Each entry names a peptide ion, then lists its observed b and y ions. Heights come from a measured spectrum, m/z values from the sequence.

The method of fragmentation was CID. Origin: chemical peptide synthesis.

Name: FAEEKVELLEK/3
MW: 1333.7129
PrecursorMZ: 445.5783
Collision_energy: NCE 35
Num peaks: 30
147.11 5 y(1)
195.12 2 y(3)²⁺
219.11 29 b(2)
251.67 2 y(4)²⁺
276.16 4 y(2)
303.15 2 b(5)²⁺
316.19 1 y(5)²⁺
348.16 4 b(3)
352.68 2 b(6)²⁺
365.72 4 y(6)²⁺
389.24 10 y(3)
417.21 13 b(7)²⁺
429.77 8 y(7)²⁺
473.75 3 b(8)²⁺
477.20 3 b(4)
494.29 14 y(8)²⁺
502.32 12 y(4)
530.29 4 b(9)²⁺
558.81 85 y(9)²⁺
594.33 100 y(10)²⁺
594.81 100 b(10)²⁺
605.29 4 b(5)
631.37 10 y(5)
704.36 3 b(6)
730.43 4 y(6)
833.40 2 b(7)
858.53 1 y(7)
946.49 2 b(8)
987.57 1 y(8)
1059.57 1 b(9)

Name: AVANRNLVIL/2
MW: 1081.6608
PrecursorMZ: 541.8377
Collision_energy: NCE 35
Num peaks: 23
171.11 1 b(2)
242.15 1 b(3)
245.19 28 y(2)
256.65 1 b(5)²⁺
313.67 1 b(6)²⁺
344.25 3 y(3)
356.19 1 b(4)
364.24 1 y(6)²⁺
370.21 3 b(7)²⁺
419.75 26 b(8)²⁺
421.27 1 y(7)²⁺
456.78 4 y(8)²⁺
476.29 100 b(9)²⁺
506.32 1 y(9)²⁺
512.29 2 b(5)
571.38 1 y(5)
626.34 1 b(6)
727.48 1 y(6)
739.42 10 b(7)
838.49 76 b(8)
841.53 1 y(7)
912.56 3 y(8)
951.57 5 b(9)

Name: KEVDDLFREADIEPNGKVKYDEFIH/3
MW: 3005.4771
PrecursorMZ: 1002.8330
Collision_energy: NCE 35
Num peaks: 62
294.14 1 b(5)²⁺
357.21 1 b(3)
412.18 1 y(6)²⁺
416.23 2 y(3)
424.21 1 b(7)²⁺
472.24 5 b(4)
476.23 2 y(7)²⁺
502.26 1 b(8)²⁺
545.27 7 y(4)
566.79 1 b(9)²⁺
587.27 6 b(5)
589.81 2 y(9)²⁺
602.30 4 b(10)²⁺
618.32 4 y(10)²⁺
659.82 9 b(11)²⁺
660.30 7 y(5)
675.35 2 y(11)²⁺
700.35 4 b(6)
716.36 5 b(12)²⁺
723.87 23 y(12)²⁺
780.88 20 b(13)²⁺
788.39 6 y(13)²⁺
823.36 9 y(6)
829.41 5 b(14)²⁺
844.94 31 y(14)²⁺
847.42 8 b(7)
886.43 5 b(15)²⁺
902.45 9 y(15)²⁺
937.97 6 y(16)²⁺
951.46 34 y(7)
978.99 9 b(17)²⁺
1003.52 1 b(8)
1028.52 7 b(18)²⁺
1050.53 10 y(8)
1080.54 7 y(18)²⁺
1092.57 8 b(19)²⁺
1132.56 6 b(9)
1174.10 3 b(20)²⁺
1178.62 6 y(9)
1203.60 4 b(10)
1210.62 12 y(20)²⁺
1231.61 32 b(21)²⁺
1235.64 6 y(10)
1268.13 19 y(21)²⁺
1296.13 14 b(22)²⁺
1318.63 37 b(11)
1325.64 3 y(22)²⁺
1349.68 2 y(11)
1369.67 18 b(23)²⁺
1375.18 4 y(23)²⁺
1426.21 100 b(24)²⁺
1431.71 8 b(12)
1446.74 10 y(12)
1560.75 26 b(13)
1575.78 1 y(13)
1657.81 1 b(14)
1688.86 2 y(14)
1771.85 1 b(15)
1803.89 1 y(15)
1828.87 1 b(16)
1874.93 1 y(16)
1956.97 1 b(17)

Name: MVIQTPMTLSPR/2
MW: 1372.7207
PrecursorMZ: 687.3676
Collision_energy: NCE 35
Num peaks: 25
231.12 10 b(2)
272.17 6 y(2)
344.20 8 b(3)
359.20 31 y(3)
401.22 1 y(7)²⁺
451.74 2 y(8)²⁺
472.26 17 b(4)
472.29 17 y(4)
515.77 3 y(9)²⁺
572.31 58 y(10)²⁺
573.31 46 b(5)
573.34 46 y(5)
621.85 2 y(11)²⁺
670.36 6 b(6)
704.38 3 y(6)
801.40 100 b(7)
801.43 100 y(7)
902.45 51 b(8)
902.48 51 y(8)
1015.53 21 b(9)
1030.54 36 y(9)
1102.56 9 b(10)
1143.62 11 y(10)
1199.62 2 b(11)
1242.69 1 y(11)

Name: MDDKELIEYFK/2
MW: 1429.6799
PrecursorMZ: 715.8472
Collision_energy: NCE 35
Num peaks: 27
247.07 3 b(2)
294.18 19 y(2)
350.19 1 y(5)²⁺
362.10 11 b(3)
423.21 3 b(7)²⁺
457.24 62 y(3)
471.25 5 y(7)²⁺
487.73 4 b(8)²⁺
490.20 13 b(4)
535.30 41 y(8)²⁺
569.26 15 b(9)²⁺
586.29 66 y(4)
592.81 100 y(9)²⁺
619.24 27 b(5)
642.79 7 b(10)²⁺
650.33 27 y(10)²⁺
699.37 79 y(5)
732.32 19 b(6)
812.46 49 y(6)
845.41 44 b(7)
941.50 65 y(7)
974.45 33 b(8)
1069.59 12 y(8)
1137.51 31 b(9)
1184.62 8 y(9)
1284.58 18 b(10)
1299.65 5 y(10)

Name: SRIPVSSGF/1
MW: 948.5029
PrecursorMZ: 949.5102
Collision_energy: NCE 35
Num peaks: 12
310.14 2 y(3)
357.22 16 b(3)
397.17 12 y(4)
454.28 1 b(4)
496.24 5 y(5)
553.35 12 b(5)
593.29 100 y(6)
640.38 8 b(6)
706.38 28 y(7)
727.41 9 b(7)
784.43 35 b(8)
862.48 5 y(8)

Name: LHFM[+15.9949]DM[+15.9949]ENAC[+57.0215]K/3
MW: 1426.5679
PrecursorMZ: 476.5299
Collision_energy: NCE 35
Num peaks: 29
147.11 10 y(1)
189.59 1 y(3)²⁺
246.62 5 y(4)²⁺
251.15 24 b(2)
273.13 3 b(4)²⁺
307.14 24 y(2)
311.14 3 y(5)²⁺
330.64 8 b(5)²⁺
378.18 56 y(3)
384.65 24 y(6)²⁺
398.22 9 b(3)
404.16 77 b(6)²⁺
442.17 26 y(7)²⁺
468.68 73 b(7)²⁺
492.22 100 y(4)
515.69 5 y(8)²⁺
525.70 42 b(8)²⁺
545.25 26 b(4)
561.22 42 b(9)²⁺
589.22 36 y(9)²⁺
621.27 82 y(5)
641.24 40 b(10)²⁺
657.75 2 y(10)²⁺
660.28 39 b(5)
768.30 2 y(6)
807.32 14 b(6)
883.33 2 y(7)
936.36 6 b(7)
1121.44 3 b(9)

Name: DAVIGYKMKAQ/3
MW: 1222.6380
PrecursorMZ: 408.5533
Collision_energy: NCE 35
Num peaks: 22
147.08 25 y(1)
187.07 27 b(2)
218.11 3 y(2)
239.13 1 y(4)²⁺
286.14 5 b(3)
303.18 4 y(5)²⁺
346.21 7 y(3)
374.21 6 b(7)²⁺
384.71 9 y(6)²⁺
399.22 100 b(4)
413.22 8 y(7)²⁺
469.76 34 y(8)²⁺
477.25 11 y(4)
519.29 66 y(9)²⁺
539.29 52 b(10)²⁺
554.81 7 y(10)²⁺
605.34 2 y(5)
619.31 1 b(6)
747.40 1 b(7)
768.41 1 y(6)
825.43 1 y(7)
878.44 1 b(8)

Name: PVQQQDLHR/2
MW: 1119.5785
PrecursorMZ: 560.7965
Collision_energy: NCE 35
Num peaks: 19
175.12 21 y(1)
197.13 25 b(2)
312.18 34 y(2)
325.19 39 b(3)
334.68 1 y(5)²⁺
398.71 4 y(6)²⁺
425.26 69 y(3)
462.74 59 y(7)²⁺
473.74 4 b(8)²⁺
512.27 70 y(8)²⁺
540.29 65 y(4)
581.30 10 b(5)
668.35 54 y(5)
696.33 42 b(6)
796.41 100 y(6)
809.42 13 b(7)
924.46 94 y(7)
946.47 44 b(8)
1023.53 5 y(8)

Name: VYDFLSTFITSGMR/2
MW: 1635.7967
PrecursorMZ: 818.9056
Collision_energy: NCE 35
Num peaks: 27
263.14 2 b(2)
306.16 2 y(2)
363.18 18 y(3)
378.17 13 b(3)
406.21 1 y(7)²⁺
450.21 34 y(4)
500.25 1 y(9)²⁺
525.23 6 b(4)
551.26 63 y(5)
638.32 46 b(5)
664.34 54 y(6)
687.84 5 y(12)²⁺
725.35 12 b(6)
769.37 5 y(13)²⁺
811.41 43 y(7)
826.40 2 b(7)
912.46 43 y(8)
973.47 21 b(8)
999.49 100 y(9)
1086.55 29 b(9)
1112.58 31 y(10)
1187.60 19 b(10)
1259.65 13 y(11)
1274.63 9 b(11)
1331.65 2 b(12)
1374.67 15 y(12)
1462.69 6 b(13)

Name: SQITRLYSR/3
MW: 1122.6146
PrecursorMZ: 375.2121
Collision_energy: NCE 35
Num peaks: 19
175.12 1 y(1)
213.11 1 y(3)²⁺
216.10 38 b(2)
262.15 3 y(2)
269.65 1 y(4)²⁺
293.67 3 b(5)²⁺
329.18 6 b(3)
350.21 3 b(6)²⁺
398.23 49 y(6)²⁺
425.21 5 y(3)
430.23 1 b(4)
431.74 1 b(7)²⁺
454.77 100 y(7)²⁺
475.26 1 b(8)²⁺
518.80 5 y(8)²⁺
538.30 2 y(4)
586.33 1 b(5)
694.40 1 y(5)
699.41 1 b(6)

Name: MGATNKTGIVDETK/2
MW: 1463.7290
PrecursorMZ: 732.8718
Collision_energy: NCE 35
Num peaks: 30
248.16 31 y(2)
260.11 7 b(3)
361.15 8 b(4)
377.20 23 y(3)
381.18 5 b(8)²⁺
381.21 5 y(7)²⁺
475.20 30 b(5)
492.23 50 y(4)
552.80 14 y(10)²⁺
591.30 42 y(5)
603.29 36 b(6)
603.32 36 y(11)²⁺
609.30 9 b(12)²⁺
659.82 25 b(13)²⁺
667.35 42 y(13)²⁺
704.34 53 b(7)
704.38 53 y(6)
761.36 55 b(8)
761.40 55 y(7)
862.45 100 y(8)
874.45 28 b(9)
973.51 31 b(10)
990.55 30 y(9)
1088.54 53 b(11)
1104.59 22 y(10)
1205.64 19 y(11)
1217.58 33 b(12)
1276.67 3 y(12)
1318.63 13 b(13)
1333.70 5 y(13)

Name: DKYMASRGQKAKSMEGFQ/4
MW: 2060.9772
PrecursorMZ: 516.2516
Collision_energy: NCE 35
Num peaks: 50
147.08 11 y(1)
204.10 1 b(3)²⁺
244.13 19 b(2)
284.81 1 b(7)³⁺
294.14 10 y(2)
303.81 1 b(8)³⁺
305.14 1 b(5)²⁺
342.51 1 y(9)³⁺
346.50 1 b(9)³⁺
351.17 4 y(3)
385.19 1 y(10)³⁺
389.20 7 b(10)³⁺
404.20 2 y(11)³⁺
407.19 22 b(3)
412.88 3 b(11)³⁺
426.71 5 b(7)²⁺
449.21 6 y(8)²⁺
455.57 9 b(12)³⁺
456.23 14 y(12)³⁺
480.21 79 y(4)
484.59 41 b(13)³⁺
485.25 12 y(13)³⁺
508.92 12 y(14)³⁺
519.25 1 b(9)²⁺
528.27 16 b(14)³⁺
538.23 6 b(4)
552.60 15 y(15)³⁺
571.28 47 b(15)³⁺
577.29 6 y(10)²⁺
583.29 19 b(10)²⁺
605.80 6 y(11)²⁺
606.96 100 y(16)³⁺
609.27 23 b(5)
611.25 3 y(5)
618.81 17 b(11)²⁺
639.31 25 b(17)³⁺
649.66 4 y(17)³⁺
682.86 24 b(12)²⁺
696.30 1 b(6)
698.28 2 y(6)
726.37 4 b(13)²⁺
727.36 2 y(13)²⁺
791.90 3 b(14)²⁺
826.38 1 y(7)
828.40 8 y(15)²⁺
852.40 1 b(7)
856.42 3 b(15)²⁺
897.41 1 y(8)
909.93 1 y(16)²⁺
1037.48 1 b(9)

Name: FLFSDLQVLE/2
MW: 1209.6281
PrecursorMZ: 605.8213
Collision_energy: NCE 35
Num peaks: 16
261.14 42 y(2)
261.16 42 b(2)
360.21 30 y(3)
408.23 10 b(3)
488.27 54 y(4)
495.26 11 b(4)
601.36 1 y(5)
610.29 2 b(5)
716.38 8 y(6)
723.37 55 b(6)
803.41 20 y(7)
851.43 56 b(7)
950.48 100 y(8)
950.50 100 b(8)
1063.57 89 y(9)
1063.58 89 b(9)